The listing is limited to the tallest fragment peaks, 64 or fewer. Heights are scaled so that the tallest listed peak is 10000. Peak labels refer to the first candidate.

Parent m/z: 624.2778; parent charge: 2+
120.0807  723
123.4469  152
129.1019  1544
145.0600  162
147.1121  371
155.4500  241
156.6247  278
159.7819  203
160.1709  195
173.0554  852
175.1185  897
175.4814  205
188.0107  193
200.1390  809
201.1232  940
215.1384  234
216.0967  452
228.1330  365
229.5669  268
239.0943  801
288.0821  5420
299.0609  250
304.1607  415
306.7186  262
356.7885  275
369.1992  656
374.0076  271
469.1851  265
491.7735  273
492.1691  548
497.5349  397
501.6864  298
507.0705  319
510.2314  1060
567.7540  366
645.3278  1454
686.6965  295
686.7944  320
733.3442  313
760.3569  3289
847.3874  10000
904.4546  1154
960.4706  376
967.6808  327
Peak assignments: y7 847.39 | b3 288.08 | y6 760.36 | y5 645.33 | internal LS 201.12 | y1 175.12 | b2 173.06 | internal NI-CO 200.14 | y2 304.16 | y8 960.47 | internal NI 228.13 | a2 145.06
Candidates:
* DGDLSDNNIER: secure, 99%
PTMs: none | Chemical formula: C48H78N16O23 | Monoisotopic mass: 1246.5426 Da | Bond coverage: 7 of 10 | Neutral mass: 1246.541 Da

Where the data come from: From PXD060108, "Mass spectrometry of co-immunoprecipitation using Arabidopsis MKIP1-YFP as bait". Sample species: Arabidopsis thaliana. The sample: strain: Col-0; extract: anti-YFP co-immunoprecipitate. Digestion enzyme: trypsin. For these measurements the instrument was Q Exactive. Note that fragments of known charge are reported as if singly charged.